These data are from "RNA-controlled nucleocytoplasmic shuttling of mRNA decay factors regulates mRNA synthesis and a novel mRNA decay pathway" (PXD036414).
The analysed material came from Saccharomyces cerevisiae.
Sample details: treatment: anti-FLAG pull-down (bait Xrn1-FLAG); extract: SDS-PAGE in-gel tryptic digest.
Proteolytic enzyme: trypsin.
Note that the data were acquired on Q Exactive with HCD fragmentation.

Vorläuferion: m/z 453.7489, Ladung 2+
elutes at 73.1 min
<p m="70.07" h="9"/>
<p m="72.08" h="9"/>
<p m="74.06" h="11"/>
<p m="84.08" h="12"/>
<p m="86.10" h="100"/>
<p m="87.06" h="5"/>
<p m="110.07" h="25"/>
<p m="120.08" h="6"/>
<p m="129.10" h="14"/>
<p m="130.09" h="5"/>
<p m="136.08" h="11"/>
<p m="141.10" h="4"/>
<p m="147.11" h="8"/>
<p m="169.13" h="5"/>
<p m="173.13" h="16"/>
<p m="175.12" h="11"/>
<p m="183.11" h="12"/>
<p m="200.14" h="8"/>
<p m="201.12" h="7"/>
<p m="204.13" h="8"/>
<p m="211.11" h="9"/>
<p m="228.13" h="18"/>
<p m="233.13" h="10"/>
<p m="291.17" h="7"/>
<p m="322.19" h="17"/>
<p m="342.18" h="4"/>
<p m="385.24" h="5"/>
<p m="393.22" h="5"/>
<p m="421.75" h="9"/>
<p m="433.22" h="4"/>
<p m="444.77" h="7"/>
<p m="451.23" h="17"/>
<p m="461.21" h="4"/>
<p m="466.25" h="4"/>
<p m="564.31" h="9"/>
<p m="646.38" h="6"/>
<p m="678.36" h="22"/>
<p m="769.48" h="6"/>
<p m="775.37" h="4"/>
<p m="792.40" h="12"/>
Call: M[+15.9949]IELISGK
Probability: 0.75
Next best: other (confidence 0.25)
Interpreted peaks:
86.10	immonium L/I
129.10	y1-H2O
84.08	immonium K-NH3
233.13	a2
421.75	precursor-CH4SO(2+)
204.13	y2
147.11	y1
291.17	y3
646.38	y6
130.09	y1-NH3